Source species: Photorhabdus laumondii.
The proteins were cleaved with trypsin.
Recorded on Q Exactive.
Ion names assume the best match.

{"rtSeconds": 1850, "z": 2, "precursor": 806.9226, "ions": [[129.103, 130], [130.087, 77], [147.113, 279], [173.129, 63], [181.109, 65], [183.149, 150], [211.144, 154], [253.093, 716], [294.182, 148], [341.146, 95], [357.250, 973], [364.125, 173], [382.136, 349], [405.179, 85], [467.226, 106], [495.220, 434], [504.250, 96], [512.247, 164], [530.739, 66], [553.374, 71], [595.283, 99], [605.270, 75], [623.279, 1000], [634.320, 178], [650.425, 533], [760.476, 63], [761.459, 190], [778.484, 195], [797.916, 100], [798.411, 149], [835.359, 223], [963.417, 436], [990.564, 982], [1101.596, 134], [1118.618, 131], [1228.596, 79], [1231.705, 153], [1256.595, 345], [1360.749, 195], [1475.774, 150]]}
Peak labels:
129.10 → y1-H2O
130.09 → y1-NH3
147.11 → y1
183.15 → PI-CO internal
211.14 → PI internal
253.09 → b2
294.18 → PPV internal
341.15 → QPD internal
357.25 → y3
364.13 → b3-H2O
382.14 → b3
467.23 → a4
495.22 → b4
530.74 → b9²⁺
553.37 → y5
595.28 → a5
605.27 → b5-H2O
623.28 → b5
634.32 → PDQPPV internal
650.43 → y6
761.46 → y7-NH3
778.48 → y7
797.92 → parent-H2O²⁺
798.41 → parent-NH3²⁺
835.36 → b7
963.42 → b8
990.56 → y9
1101.60 → y10-NH3
1118.62 → y10
1228.60 → a11
1231.71 → y11
1256.60 → b11
1360.75 → y12
1475.77 → y13
Peptide matches: {"HDELQPDQPPVPIK": "almost certain, 99%"}
Modified residues: none | Calculated monoisotopic mass: 1611.8257 Da | Precursor error: +3.1 ppm | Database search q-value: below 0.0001 | From protein: Exodeoxyribonuclease I (sbcB, A0A6L9JF74)